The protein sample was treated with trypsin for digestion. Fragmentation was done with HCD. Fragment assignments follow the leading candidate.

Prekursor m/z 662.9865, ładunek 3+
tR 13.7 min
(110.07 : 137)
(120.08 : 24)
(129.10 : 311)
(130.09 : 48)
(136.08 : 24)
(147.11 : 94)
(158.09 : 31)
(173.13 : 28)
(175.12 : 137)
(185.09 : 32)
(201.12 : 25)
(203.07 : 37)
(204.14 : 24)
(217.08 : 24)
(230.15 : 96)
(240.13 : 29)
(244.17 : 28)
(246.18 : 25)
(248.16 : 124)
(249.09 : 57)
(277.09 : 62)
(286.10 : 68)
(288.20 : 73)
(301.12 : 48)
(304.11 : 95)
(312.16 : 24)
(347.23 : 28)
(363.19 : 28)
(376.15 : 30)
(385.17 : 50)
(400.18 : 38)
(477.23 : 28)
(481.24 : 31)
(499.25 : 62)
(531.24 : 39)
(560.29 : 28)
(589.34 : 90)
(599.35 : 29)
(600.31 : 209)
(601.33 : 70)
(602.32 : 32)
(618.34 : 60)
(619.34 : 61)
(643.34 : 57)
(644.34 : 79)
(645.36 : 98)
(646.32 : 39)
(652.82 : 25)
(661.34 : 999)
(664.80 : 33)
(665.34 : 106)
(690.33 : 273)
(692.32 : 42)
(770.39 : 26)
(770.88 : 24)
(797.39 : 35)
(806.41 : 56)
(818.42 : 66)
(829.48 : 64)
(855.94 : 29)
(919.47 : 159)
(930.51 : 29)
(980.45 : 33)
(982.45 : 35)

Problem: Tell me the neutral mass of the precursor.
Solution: A neutral mass of 1985.938 Da follows from (m/z − 1.00728) × 3.

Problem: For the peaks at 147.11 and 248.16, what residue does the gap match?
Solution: Taking the difference yields 101.05, in agreement with threonine (T), residue mass 101.05.

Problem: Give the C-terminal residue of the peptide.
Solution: Residue: lysine (K).

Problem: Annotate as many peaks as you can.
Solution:
* 147.11 = y1 +K
* 248.16 = y2 +T
* 363.19 = y3 +D
* 619.34 = y5 +KQ
* 829.48 = y7 +PI
* 930.51 = y8 +T
* 770.88 = y13 2+
* 806.41 = y14 2+ +A
* 855.94 = y15 2+ +V
* 277.09 = b2 +M[+15.9949]E
* 376.15 = b3 +V
* 129.10 = y1-H2O
* 130.09 = y1-NH3
* 230.15 = y2-H2O
* 601.33 = y5-H2O
* 602.32 = y5-NH3
* 797.39 = y14-H2O 2+
* 312.16 = b3-CH4SO
* 249.09 = a2
* 110.07 = imm H

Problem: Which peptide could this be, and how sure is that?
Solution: M[+15.9949]EVATDEQHTPIKQDTK, probability 99%

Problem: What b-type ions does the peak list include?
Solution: b2 and b3.

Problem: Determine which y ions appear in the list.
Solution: y1, y2, y3, y5, y7, y8, y13, y14 and y15.

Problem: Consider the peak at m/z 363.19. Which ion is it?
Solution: The ion y3 gives the peak at m/z 363.19; it corresponds to the last 3 residues (DTK), charge 1+.